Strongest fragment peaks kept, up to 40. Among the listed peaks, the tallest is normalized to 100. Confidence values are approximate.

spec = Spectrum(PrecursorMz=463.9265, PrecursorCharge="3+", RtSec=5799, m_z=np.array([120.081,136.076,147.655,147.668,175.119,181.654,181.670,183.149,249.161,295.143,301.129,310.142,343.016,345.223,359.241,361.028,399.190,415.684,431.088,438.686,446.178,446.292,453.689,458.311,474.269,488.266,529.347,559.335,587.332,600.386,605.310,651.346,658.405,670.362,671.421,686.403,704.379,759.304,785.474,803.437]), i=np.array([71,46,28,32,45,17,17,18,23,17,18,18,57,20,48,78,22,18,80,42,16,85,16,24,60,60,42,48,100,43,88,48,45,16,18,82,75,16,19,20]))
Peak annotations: y(1) +R at 175.119, y(3) +AL at 359.241, y(4) +D at 474.269, y(5) +M at 605.310, y(6) +V at 704.379, y(7) +V at 803.437, b(4) at 488.266, b(5) +V at 587.332, b(6) +V at 686.403, b(7) +V at 785.474, a(5) at 559.335, a(6) at 658.405, imm. Y at 136.076
Possible identities:
1. RPAYVVVMDALR	0.99
PTMs: none
Theoretical neutral mass: 1388.7598 Da
Intensity explained: 45%
Protein: Glutamine--fructose-6-phosphate aminotransferase [isomerizing] (glmS, P9WN49)
Residues: 11-22
Taxon: Mycobacterium tuberculosis
Precursor neutral mass: 1388.758 Da
Stretches of unproven order: R1-Y4, A10-L11

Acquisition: The sample was sourced from Mycobacterium tuberculosis H37Rv. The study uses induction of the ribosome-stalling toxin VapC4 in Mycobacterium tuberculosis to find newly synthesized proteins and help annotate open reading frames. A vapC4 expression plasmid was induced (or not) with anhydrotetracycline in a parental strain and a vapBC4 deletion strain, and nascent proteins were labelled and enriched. The digesting enzyme was trypsin. Acquisition was done on Orbitrap Eclipse.